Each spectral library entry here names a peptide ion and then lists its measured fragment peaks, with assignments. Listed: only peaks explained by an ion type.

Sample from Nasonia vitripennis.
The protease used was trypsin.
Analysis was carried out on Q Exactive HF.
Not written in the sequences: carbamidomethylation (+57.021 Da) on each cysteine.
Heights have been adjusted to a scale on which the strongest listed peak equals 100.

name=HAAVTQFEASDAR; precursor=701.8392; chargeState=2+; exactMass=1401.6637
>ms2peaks
110.071   60 [imm(H)]; 175.118   15 [y1]; 181.108   28 [a2]; 209.103   100 [b2]; 230.112   6 [int(TQ)]; 246.154   51 [y2]; 262.130   22 [b3-18]; 280.139   35 [b3]
351.212   5 [a4]; 379.204   21 [b4]; 480.247   5 [b5]; 519.245   6 [y5]; 692.823   20 [precursor-18(2+)]; 795.357   16 [y7]; 923.411   8 [y8]; 1024.463   47 [y9]
1123.534   28 [y10]; 1157.521   13 [b11]; 1194.570   68 [y11]; 1265.602   27 [y12]
Match probability: 99%

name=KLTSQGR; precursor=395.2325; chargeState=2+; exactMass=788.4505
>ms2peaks
84.081   100 [imm(K-17)]; 86.097   23 [imm(L/I)]; 101.108   6 [a1]; 129.113   5 [imm(R)]; 158.091   5 [y1-17]; 175.120   5 [y1]; 224.175   4 [b2-18]; 242.186   16 [b2]
386.227   17 [precursor-18(2+)]; 386.721   34 [precursor-17(2+)]; 447.231   8 [y4]; 548.279   78 [y5]; 661.360   23 [y6]
Match probability: 99%

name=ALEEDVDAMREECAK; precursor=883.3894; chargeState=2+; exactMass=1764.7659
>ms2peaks
129.102   62 [y1-18]; 130.086   31 [y1-17]; 147.112   55 [y1]; 157.133   100 [a2]; 185.128   97 [b2]; 200.138   13 [y2-18]; 218.149   39 [y2]; 259.091   22 [int(EE)]
314.171   30 [b3]; 356.106   18 [int(EED-18)]; 374.118   22 [int(EED)]; 378.180   43 [y3]; 443.208   17 [b4]; 497.721   15 [y8(2+)]; 507.214   15 [y4]; 558.238   35 [b5]
604.773   48 [y10(2+)]; 662.289   26 [y11(2+)]; 726.807   43 [y12(2+)]; 772.323   16 [b7]; 782.320   24 [y13-18(2+)]; 791.329   81 [y13(2+)]; 847.868   27 [y14(2+)]; 874.381   32 [precursor-18(2+)]
874.891   40 [precursor-18(2+) M+1]; 923.402   25 [y7]; 994.444   74 [y8]; 1092.444   15 [y9-17]; 1109.470   97 [y9]; 1130.503   16 [b10]; 1208.536   54 [y10]; 1259.559   14 [b11]
1323.567   60 [y11]; 1388.591   39 [b12]; 1435.566   14 [y12-17]; 1452.610   43 [y12]; 1548.634   20 [b13]; 1581.661   28 [y13]; 1591.674   14 [a14]; 1619.669   29 [b14]
Match probability: 99%